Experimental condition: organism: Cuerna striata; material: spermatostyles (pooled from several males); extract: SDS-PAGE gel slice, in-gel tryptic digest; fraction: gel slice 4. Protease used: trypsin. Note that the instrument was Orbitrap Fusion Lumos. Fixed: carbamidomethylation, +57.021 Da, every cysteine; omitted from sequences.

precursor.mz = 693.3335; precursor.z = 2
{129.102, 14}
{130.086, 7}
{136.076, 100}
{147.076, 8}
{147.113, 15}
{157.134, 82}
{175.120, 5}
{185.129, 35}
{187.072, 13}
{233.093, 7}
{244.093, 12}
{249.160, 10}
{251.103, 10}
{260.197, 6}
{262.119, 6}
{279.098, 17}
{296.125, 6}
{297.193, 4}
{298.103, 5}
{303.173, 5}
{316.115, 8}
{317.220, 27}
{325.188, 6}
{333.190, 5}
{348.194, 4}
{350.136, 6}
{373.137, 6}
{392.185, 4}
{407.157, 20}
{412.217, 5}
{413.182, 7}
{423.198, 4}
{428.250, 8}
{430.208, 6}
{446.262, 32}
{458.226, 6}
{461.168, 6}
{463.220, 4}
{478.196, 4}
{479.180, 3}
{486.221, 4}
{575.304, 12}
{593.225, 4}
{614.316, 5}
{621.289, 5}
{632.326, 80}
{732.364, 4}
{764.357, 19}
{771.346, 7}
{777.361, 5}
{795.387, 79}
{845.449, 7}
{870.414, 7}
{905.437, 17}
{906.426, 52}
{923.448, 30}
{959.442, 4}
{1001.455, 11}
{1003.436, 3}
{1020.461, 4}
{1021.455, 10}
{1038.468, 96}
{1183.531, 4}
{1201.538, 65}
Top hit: ALYDQYGEEGLK
How sure: high, 99%
Chemical formula: C62H92N14O22 | Precursor mass error: +1.0 ppm | Bonds covered: 10 of 11 | Protein match: J domain-containing protein (g.23900, A0A1B6F5N3)
Peak assignments: 129.102 y_1-H2O; 130.086 y_1-NH3; 136.076 immonium Y; 147.113 y_1; 157.134 a_2; 185.129 b_2; 187.072 int. GE; 244.093 int. DQ; 251.103 int. YD-CO; 260.197 y_2; 279.098 int. YD; 298.103 int. GEE-H2O; 316.115 int. GEE; 317.220 y_3; 348.194 b_3; 350.136 int. YGE; 373.137 int. GEEG; 392.185 int. LYD; 407.157 int. YDQ; 428.250 y_4-H2O; 446.262 y_4; 463.220 b_4; 478.196 int. QYGE; 479.180 int. YGEE; 575.304 y_5; 614.316 y_6-H2O; 632.326 y_6; 795.387 y_7; 905.437 y_8-H2O; 906.426 y_8-NH3; 923.448 y_8; 1020.461 y_9-H2O; 1021.455 y_9-NH3; 1038.468 y_9; 1183.531 y_10-H2O; 1201.538 y_10